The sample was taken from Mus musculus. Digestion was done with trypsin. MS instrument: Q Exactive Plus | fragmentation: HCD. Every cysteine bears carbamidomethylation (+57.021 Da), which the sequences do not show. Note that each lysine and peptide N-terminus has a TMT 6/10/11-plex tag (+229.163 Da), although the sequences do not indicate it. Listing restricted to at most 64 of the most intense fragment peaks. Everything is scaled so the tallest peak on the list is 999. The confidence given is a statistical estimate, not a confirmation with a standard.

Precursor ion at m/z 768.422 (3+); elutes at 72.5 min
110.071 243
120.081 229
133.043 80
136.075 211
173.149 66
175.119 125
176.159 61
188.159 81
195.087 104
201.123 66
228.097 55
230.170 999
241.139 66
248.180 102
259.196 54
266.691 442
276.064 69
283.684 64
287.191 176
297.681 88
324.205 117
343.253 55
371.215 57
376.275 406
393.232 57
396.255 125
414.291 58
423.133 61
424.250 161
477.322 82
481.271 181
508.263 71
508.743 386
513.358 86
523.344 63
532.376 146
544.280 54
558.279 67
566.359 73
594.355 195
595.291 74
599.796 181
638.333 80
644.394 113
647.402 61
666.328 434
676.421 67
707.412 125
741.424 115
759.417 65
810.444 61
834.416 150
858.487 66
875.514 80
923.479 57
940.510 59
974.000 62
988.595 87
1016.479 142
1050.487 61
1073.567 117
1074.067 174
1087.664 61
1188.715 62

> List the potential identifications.
GHGLFCDVTVIVEDRK (0.99)

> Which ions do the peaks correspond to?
[(110.071, "Imm-H"), (120.081, "Imm-F"), (133.043, "Imm-C(cam)"), (195.087, "int(HG)"), (201.123, "int(VT)"), (230.170, "whole tag"), (241.139, "b3²⁺"), (259.196, "a1"), (266.691, "y2²⁺"), (276.064, "int(CD)"), (287.191, "b1"), (297.681, "b4²⁺"), (324.205, "y3²⁺"), (371.215, "b5²⁺"), (376.275, "y1"), (396.255, "a2"), (423.133, "int(FCD)"), (424.250, "b2"), (481.271, "b3"), (508.743, "b7²⁺"), (532.376, "y2"), (558.279, "b8²⁺"), (566.359, "a4"), (594.355, "b4"), (599.796, "b9-H2O²⁺"), (644.394, "y9²⁺"), (647.402, "y3"), (741.424, "b5"), (759.417, "y4-NH3"), (858.487, "y5-NH3"), (875.514, "y5"), (940.510, "y14²⁺"), (988.595, "y6"), (1016.479, "b7"), (1087.664, "y7"), (1188.715, "y8")]

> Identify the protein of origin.
Transcriptional regulator Kaiso (Zbtb33, Q8BN78), residues 27 to 42.

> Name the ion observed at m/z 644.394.
The peak at m/z 644.394 is the ion y9²⁺, which here means the last 9 residues (VTVIVEDRK), charge 2+.

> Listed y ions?
y1, y2, y3, y5, y6, y7, y8, y9 and y14.